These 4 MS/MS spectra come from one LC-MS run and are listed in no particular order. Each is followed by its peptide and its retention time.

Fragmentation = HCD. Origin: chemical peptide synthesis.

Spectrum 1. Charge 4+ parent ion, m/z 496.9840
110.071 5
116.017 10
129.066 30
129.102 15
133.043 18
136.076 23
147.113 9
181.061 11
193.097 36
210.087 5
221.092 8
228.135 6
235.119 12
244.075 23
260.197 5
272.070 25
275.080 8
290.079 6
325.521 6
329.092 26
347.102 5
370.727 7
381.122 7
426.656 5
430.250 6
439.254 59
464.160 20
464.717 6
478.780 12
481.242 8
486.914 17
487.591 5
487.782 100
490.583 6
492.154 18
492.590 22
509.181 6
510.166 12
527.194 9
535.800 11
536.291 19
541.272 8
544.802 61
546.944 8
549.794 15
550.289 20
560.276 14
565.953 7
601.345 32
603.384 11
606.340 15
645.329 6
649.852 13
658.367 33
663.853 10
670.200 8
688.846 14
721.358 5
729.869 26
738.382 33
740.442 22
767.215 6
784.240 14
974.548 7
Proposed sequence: EC(cam)GYC(cam)NINPHHSKQLK
Est. probability: 99%
Labelled peaks:
110.071 5 imm(H)
116.017 10 n/a
129.066 30 n/a
129.102 15 y1-H2O
133.043 18 imm(C(cam))
136.076 23 imm(Y)
147.113 9 y1
181.061 11 n/a
193.097 36 int GY-CO
210.087 5 n/a
221.092 8 int GY
228.135 6 int NI
235.119 12 int PH
244.075 23 n/a
260.197 5 y2
272.070 25 b2-H2O
275.080 8 int C(cam)N
290.079 6 b2
325.521 6 y8+++
329.092 26 b3-H2O
347.102 5 b3
370.727 7 y6++
381.122 7 int C(cam)GY
426.656 5 n/a
430.250 6 y7-H2O++
439.254 59 y7++
464.160 20 n/a
464.717 6 n/a
478.780 12 y8-H2O++
481.242 8 n/a
486.914 17 n/a
487.591 5 n/a
487.782 100 y8++
490.583 6 n/a
492.154 18 b4-H2O
492.590 22 y12+++
509.181 6 n/a
510.166 12 b4
527.194 9 n/a
535.800 11 y9-H2O++
536.291 19 y9-NH3++
541.272 8 n/a
544.802 61 y9++
546.944 8 y13+++
549.794 15 n/a
550.289 20 n/a
560.276 14 n/a
565.953 7 y14+++
601.345 32 y10++
603.384 11 y5
606.340 15 n/a
645.329 6 n/a
649.852 13 y11-NH3++
658.367 33 y11++
663.853 10 n/a
670.200 8 b5
688.846 14 n/a
721.358 5 n/a
729.869 26 y12-NH3++
738.382 33 y12++
740.442 22 y6
767.215 6 b6-NH3
784.240 14 b6
974.548 7 y8
RT: 15.9 min

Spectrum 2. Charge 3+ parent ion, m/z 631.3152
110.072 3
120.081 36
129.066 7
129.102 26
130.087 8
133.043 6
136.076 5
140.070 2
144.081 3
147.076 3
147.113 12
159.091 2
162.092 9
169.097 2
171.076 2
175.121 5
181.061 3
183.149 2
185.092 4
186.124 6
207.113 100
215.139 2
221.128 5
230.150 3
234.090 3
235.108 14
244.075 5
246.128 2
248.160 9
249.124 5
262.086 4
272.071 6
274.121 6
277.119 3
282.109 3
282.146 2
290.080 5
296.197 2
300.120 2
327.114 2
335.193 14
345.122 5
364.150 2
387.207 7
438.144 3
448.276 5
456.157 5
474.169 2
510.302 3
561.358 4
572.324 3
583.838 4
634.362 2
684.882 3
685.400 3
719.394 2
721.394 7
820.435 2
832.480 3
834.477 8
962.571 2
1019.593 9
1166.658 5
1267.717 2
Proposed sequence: SFEC(cam)TTFGKLC(cam)LLSTK
Est. probability: 99%
Labelled peaks:
110.072 3 n/a
120.081 36 imm(F)
129.066 7 n/a
129.102 26 y1-H2O
130.087 8 y1-NH3
133.043 6 imm(C(cam))
136.076 5 n/a
140.070 2 n/a
144.081 3 n/a
147.076 3 n/a
147.113 12 y1
159.091 2 n/a
162.092 9 n/a
169.097 2 n/a
171.076 2 n/a
175.121 5 n/a
181.061 3 n/a
183.149 2 n/a
185.092 4 n/a
186.124 6 int GK
207.113 100 a2
215.139 2 n/a
221.128 5 int TF-CO
230.150 3 y2-H2O
234.090 3 int C(cam)T-CO
235.108 14 b2
244.075 5 int C(cam)T-H2O
246.128 2 int LC(cam)-CO
248.160 9 y2
249.124 5 int TF
262.086 4 int C(cam)T
272.071 6 int EC(cam)-H2O
274.121 6 int LC(cam)
277.119 3 int FE
282.109 3 n/a
282.146 2 n/a
290.080 5 int EC(cam)
296.197 2 n/a
300.120 2 n/a
327.114 2 n/a
335.193 14 y3
345.122 5 n/a
364.150 2 b3
387.207 7 int LC(cam)L
438.144 3 n/a
448.276 5 y4
456.157 5 n/a
474.169 2 n/a
510.302 3 y9++
561.358 4 y5
572.324 3 n/a
583.838 4 y10++
634.362 2 y11++
684.882 3 y12++
685.400 3 n/a
719.394 2 n/a
721.394 7 y6
820.435 2 n/a
832.480 3 n/a
834.477 8 y7
962.571 2 y8
1019.593 9 y9
1166.658 5 y10
1267.717 2 y11
RT: 43.3 min

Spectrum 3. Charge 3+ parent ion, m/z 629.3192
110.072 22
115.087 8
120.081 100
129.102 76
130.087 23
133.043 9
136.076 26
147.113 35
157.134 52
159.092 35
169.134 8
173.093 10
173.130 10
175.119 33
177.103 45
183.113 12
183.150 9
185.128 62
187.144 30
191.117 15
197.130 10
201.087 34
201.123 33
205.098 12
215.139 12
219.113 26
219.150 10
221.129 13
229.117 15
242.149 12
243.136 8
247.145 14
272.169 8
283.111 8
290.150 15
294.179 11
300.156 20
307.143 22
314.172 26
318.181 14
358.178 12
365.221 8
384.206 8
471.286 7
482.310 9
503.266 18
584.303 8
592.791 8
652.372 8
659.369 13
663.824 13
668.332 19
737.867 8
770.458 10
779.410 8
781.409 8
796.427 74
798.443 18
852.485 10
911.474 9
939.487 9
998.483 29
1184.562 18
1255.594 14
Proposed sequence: IAEVFAAWSDHRPVC(cam)K
Est. probability: 99%
Labelled peaks:
110.072 22 imm(H)
115.087 8 n/a
120.081 100 imm(F)
129.102 76 y1-H2O
130.087 23 y1-NH3
133.043 9 imm(C(cam))
136.076 26 n/a
147.113 35 y1
157.134 52 a2
159.092 35 imm(W)
169.134 8 int PV-CO
173.093 10 int AE-CO
173.130 10 n/a
175.119 33 n/a
177.103 45 n/a
183.113 12 n/a
183.150 9 n/a
185.128 62 b2
187.144 30 n/a
191.117 15 int FA-CO
197.130 10 int PV
201.087 34 int AE
201.123 33 int EV-CO
205.098 12 n/a
215.139 12 n/a
219.113 26 int FA
219.150 10 int VF-CO
221.129 13 n/a
229.117 15 int EV
242.149 12 n/a
243.136 8 n/a
247.145 14 int VF
272.169 8 n/a
283.111 8 n/a
290.150 15 int FAA
294.179 11 n/a
300.156 20 int AEV
307.143 22 y2
314.172 26 b3
318.181 14 int VFA
358.178 12 n/a
365.221 8 n/a
384.206 8 n/a
471.286 7 n/a
482.310 9 n/a
503.266 18 y4
584.303 8 n/a
592.791 8 y9++
652.372 8 n/a
659.369 13 y5
663.824 13 y11++
668.332 19 n/a
737.867 8 n/a
770.458 10 n/a
779.410 8 y6-NH3
781.409 8 b14-H2O++
796.427 74 y6
798.443 18 n/a
852.485 10 n/a
911.474 9 n/a
939.487 9 n/a
998.483 29 y8
1184.562 18 y9
1255.594 14 y10
RT: 35.7 min

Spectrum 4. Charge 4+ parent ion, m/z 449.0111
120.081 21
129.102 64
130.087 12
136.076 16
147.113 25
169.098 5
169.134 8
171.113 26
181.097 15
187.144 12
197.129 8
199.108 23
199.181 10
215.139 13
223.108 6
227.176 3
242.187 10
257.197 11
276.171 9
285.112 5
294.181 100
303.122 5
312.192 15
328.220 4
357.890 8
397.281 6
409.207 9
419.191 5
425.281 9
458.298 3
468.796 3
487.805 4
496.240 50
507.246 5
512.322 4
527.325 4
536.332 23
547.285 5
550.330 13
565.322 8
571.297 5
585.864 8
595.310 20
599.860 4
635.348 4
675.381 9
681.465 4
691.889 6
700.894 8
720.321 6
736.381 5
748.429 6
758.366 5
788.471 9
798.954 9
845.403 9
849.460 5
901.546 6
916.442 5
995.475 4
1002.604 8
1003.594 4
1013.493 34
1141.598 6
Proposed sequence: VPTLLKKPASYVSDFK
Est. probability: 99%
Labelled peaks:
120.081 21 imm(F)
129.102 64 y1-H2O
130.087 12 y1-NH3
136.076 16 imm(Y)
147.113 25 y1
169.098 5 int PA
169.134 8 a2
171.113 26 int PT-CO
181.097 15 int PT-H2O
187.144 12 int TL-CO
197.129 8 b2
199.108 23 int PT
199.181 10 int LL-CO
215.139 13 int TL
223.108 6 n/a
227.176 3 int LL
242.187 10 int LK
257.197 11 int KK
276.171 9 y2-H2O
285.112 5 n/a
294.181 100 y2
303.122 5 n/a
312.192 15 int PTL
328.220 4 n/a
357.890 8 n/a
397.281 6 n/a
409.207 9 y3
419.191 5 int PASY
425.281 9 n/a
458.298 3 n/a
468.796 3 n/a
487.805 4 n/a
496.240 50 y4
507.246 5 y9++
512.322 4 n/a
527.325 4 n/a
536.332 23 n/a
547.285 5 n/a
550.330 13 n/a
565.322 8 y15+++
571.297 5 y10++
585.864 8 n/a
595.310 20 y5
599.860 4 b11++
635.348 4 y11++
675.381 9 n/a
681.465 4 int PTLLKK
691.889 6 y12++
700.894 8 n/a
720.321 6 n/a
736.381 5 n/a
748.429 6 y13++
758.366 5 y6
788.471 9 n/a
798.954 9 y14++
845.403 9 y7
849.460 5 n/a
901.546 6 n/a
916.442 5 y8
995.475 4 y9-H2O
1002.604 8 n/a
1003.594 4 n/a
1013.493 34 y9
1141.598 6 y10
RT: 35.4 min